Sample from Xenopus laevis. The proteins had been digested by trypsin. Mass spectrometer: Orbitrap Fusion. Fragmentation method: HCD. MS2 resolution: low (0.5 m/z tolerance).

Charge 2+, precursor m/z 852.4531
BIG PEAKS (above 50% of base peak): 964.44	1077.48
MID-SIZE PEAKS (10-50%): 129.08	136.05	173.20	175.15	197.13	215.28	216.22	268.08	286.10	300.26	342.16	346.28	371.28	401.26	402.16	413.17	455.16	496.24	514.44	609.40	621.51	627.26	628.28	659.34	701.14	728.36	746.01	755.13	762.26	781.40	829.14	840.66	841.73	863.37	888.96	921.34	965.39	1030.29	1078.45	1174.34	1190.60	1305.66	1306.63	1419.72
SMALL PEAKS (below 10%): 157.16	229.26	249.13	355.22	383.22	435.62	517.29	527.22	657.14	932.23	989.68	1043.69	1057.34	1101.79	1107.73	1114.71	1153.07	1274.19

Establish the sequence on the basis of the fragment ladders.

The neutral mass calculated from the precursor m/z 852.4531 and charge 2+ is 1702.892 Da.

Take water plus a proton (19.018) as the start and read the y series from the C-terminus:
y1 175.15: +156.13 = R
y3 402.16: +227.01 = a gap consistent with A + R, or K/Q + V, or L/I + N
y4 517.29: +115.13 = D
y6 659.34: +142.05 = a mass that would fit A + A
y7 762.26: +102.92 = C
y8 863.37: +101.11 = T
y9 964.44: +101.07 = T
y10 1077.48: +113.04 = L/I
y11 1190.60: +113.12 = L/I
y12 1305.66: +115.06 = D
Last y ion to MH+: 398.24 = a gap of unknown composition

Stepping through the b ions from the N-terminus, beginning from a proton (1.007):
b ion 286.10: +285.09 = a gap consistent with E + R, or V + W
b ion 627.26: +341.16 = a gap of unknown composition

Given the precursor mass, the b ion at 286.10 and the y ion at 1305.66 break bonds that are 113.15 apart: L/I

So far the sequence reads (285.09 Da)LDLLTTC(142.05 Da)D(227.01 Da)R, with masses in place of the unread parts. L is written for L/I.

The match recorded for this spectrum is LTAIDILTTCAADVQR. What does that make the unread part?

285.09 = LTA (calculated 285.169)
142.05 = AA (calculated 142.074)
227.01 = VQ (calculated 227.127)
Its calculated mass is 1702.892 Da, and the precursor gives 1702.892.

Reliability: 99%
Assigned peaks:
y1-H2O 157.16
y1 175.15
b2-H2O 197.13
b3-H2O 268.08
b3 286.10
a4 371.28
y3 402.16
b5-H2O 496.24
y4 517.29
b6-H2O 609.40
b6 627.26
y6 659.34
y7 762.26
y8 863.37
y9 964.44
y9 M+1 965.39
y10 1077.48
y10 M+1 1078.45
y11 1190.60
y12 1305.66
y12 M+1 1306.63